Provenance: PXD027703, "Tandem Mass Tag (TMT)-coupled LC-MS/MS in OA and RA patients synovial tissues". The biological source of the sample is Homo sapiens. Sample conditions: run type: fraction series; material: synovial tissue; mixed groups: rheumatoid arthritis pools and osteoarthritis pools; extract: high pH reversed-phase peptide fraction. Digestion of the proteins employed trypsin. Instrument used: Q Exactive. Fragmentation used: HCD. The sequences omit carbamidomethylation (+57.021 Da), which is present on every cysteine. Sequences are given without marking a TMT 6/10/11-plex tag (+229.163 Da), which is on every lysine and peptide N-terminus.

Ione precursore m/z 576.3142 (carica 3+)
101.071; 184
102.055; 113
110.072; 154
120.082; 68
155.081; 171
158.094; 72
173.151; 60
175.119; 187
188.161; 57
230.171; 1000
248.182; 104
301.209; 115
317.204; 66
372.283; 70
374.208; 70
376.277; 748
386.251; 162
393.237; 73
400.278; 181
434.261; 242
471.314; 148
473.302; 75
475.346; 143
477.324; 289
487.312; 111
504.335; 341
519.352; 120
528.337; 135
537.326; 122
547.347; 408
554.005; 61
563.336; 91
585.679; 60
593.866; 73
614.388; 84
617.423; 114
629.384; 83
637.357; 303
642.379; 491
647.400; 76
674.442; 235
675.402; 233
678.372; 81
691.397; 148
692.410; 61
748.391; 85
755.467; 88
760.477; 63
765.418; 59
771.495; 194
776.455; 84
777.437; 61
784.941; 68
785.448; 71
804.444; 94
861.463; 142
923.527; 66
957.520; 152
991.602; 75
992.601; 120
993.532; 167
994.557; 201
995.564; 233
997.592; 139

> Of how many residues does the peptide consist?
11 residues.

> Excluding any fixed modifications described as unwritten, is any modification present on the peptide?
Negative.

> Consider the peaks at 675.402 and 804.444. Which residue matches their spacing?
Taking the difference yields 129.042, in agreement with glutamate (E), residue mass 129.043.

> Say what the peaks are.
376.277 [y1]; 477.324 [y2]; 637.357 [y3]; 765.418 [y4]; 434.261 [b2]; 547.347 [b3]; 675.402 [b4]; 804.444 [b5]; 861.463 [b6]; 748.391 [y4-NH3]; 374.208 [y4-H2O++]; 519.352 [a3]; 776.455 [a5]; 101.071 [immonium Q]; 102.055 [immonium E]; 120.082 [immonium F]; 230.171 [intact tag]

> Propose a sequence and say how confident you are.
1. FGIQEGTQCTK (confidence 99%)

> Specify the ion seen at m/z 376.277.
m/z 376.277 is due to y1, that is, the last residue (K), charge 1+.

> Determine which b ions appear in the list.
b2, b3, b4, b5 and b6.

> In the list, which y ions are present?
y1, y2, y3 and y4.

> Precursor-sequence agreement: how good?
Against the calculated m/z of 576.3115, the error is +4.8 ppm.